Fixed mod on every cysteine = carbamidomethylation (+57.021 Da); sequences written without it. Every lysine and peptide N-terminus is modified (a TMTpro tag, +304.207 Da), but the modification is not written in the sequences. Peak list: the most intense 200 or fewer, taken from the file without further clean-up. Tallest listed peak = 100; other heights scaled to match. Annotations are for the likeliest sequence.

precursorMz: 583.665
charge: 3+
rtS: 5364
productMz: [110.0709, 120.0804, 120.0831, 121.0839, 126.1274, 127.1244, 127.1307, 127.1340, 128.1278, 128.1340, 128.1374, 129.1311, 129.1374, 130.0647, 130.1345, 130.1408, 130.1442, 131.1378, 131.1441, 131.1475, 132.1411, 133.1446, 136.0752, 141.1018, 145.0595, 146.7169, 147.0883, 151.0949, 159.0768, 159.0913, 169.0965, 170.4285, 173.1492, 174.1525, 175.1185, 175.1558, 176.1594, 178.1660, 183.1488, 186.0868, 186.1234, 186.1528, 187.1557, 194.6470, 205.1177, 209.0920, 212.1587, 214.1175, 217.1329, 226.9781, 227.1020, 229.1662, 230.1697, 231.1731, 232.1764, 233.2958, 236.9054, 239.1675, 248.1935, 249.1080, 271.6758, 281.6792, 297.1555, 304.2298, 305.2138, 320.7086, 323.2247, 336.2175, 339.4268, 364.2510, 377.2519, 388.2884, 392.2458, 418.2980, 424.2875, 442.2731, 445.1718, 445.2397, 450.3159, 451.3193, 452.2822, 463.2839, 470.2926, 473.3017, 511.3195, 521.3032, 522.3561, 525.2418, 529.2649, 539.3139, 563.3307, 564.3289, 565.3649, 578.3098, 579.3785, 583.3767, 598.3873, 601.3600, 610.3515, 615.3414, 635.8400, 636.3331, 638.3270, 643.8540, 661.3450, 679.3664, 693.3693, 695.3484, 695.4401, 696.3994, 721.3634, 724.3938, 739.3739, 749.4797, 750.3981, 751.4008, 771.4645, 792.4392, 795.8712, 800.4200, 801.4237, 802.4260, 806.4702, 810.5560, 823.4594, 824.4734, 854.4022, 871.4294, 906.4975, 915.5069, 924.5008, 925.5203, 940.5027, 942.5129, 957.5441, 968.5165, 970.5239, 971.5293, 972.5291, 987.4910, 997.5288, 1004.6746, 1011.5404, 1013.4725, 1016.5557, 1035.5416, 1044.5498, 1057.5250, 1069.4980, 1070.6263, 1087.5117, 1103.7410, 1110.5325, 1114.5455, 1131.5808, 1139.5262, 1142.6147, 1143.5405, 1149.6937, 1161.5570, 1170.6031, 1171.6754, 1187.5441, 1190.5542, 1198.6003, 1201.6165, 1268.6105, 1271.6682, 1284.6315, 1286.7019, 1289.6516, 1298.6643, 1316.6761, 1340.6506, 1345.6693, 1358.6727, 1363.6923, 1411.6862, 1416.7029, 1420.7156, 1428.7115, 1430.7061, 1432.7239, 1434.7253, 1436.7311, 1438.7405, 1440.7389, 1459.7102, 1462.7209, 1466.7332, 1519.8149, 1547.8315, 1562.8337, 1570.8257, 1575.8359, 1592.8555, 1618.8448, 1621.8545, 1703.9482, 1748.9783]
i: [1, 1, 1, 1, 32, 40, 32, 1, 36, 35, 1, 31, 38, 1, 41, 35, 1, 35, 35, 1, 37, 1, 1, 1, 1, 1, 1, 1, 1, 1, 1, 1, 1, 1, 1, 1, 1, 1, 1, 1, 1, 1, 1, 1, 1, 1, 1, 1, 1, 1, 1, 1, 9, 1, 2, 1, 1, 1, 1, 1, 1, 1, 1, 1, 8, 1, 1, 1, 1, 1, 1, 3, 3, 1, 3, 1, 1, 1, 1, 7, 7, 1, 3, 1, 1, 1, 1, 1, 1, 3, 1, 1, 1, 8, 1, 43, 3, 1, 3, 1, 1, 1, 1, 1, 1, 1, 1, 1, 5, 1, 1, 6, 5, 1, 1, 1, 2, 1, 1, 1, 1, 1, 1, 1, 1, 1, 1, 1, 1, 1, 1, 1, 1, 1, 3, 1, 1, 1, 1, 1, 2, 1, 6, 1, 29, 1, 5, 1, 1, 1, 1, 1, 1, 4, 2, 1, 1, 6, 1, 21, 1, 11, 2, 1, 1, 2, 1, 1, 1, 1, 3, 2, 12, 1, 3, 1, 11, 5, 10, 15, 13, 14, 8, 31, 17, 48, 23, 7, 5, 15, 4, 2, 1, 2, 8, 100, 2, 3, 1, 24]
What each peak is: none made
Hits: none found
Observed mass: 1747.973 Da

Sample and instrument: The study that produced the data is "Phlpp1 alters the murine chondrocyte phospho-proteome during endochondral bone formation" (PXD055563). The specimen is from Mus musculus. The digest was prepared with trypsin. The peptides were measured on Orbitrap Fusion Lumos.